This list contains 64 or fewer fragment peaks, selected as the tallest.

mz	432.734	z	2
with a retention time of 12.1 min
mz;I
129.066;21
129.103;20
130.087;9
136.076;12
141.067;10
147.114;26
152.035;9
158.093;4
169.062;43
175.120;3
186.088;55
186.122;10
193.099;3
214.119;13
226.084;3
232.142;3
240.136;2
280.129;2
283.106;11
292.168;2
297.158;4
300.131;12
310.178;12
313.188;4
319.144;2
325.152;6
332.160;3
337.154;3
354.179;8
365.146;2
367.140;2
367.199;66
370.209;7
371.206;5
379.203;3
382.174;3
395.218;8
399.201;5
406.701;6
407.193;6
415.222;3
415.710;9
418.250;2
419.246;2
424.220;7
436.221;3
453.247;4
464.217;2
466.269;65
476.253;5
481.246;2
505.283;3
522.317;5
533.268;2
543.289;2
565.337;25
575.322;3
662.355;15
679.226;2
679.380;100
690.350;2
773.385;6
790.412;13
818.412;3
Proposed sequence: GQNVVGYK 99%
Chemical formula: C38H61N11O12; Calculated monoisotopic mass: 863.4501 Da; Explained intensity: 75%; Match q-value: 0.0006; Residues the ladder does not order: G1-Q2
Fragment assignments: 147.114 = y1 | 310.178 = y2 | 367.199 = y3 | 466.269 = y4 | 565.337 = y5 | 679.380 = y6 | 186.088 = b2 | 300.131 = b3 | 399.201 = b4 | 129.103 = y1-18 | 130.087 = y1-17 | 292.168 = y2-18 | 662.355 = y6-17 | 790.412 = y7-17 | 169.062 = b2-17 | 283.106 = b3-17 | 382.174 = b4-17 | 481.246 = b5-17 | 158.093 = a2 | 371.206 = a4 | 424.220 = prec-17^2 | 214.119 = int. NV | 313.188 = int. NVV | 370.209 = int. NVVG | 136.076 = Y immonium

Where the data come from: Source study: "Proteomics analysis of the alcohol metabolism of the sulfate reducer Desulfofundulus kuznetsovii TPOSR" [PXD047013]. The origin of the sample is Desulfofundulus sp. TPOSR. Sample conditions: strain: TPOSR (DSM 110707); genome: GCF_011393055.1; material: cells; treatment: lactate (20 mM) as electron donor; time: mid-exponential phase. Enzyme used for proteolysis: trypsin. Recorded with HCD fragmentation (instrument: Orbitrap Exploris 480).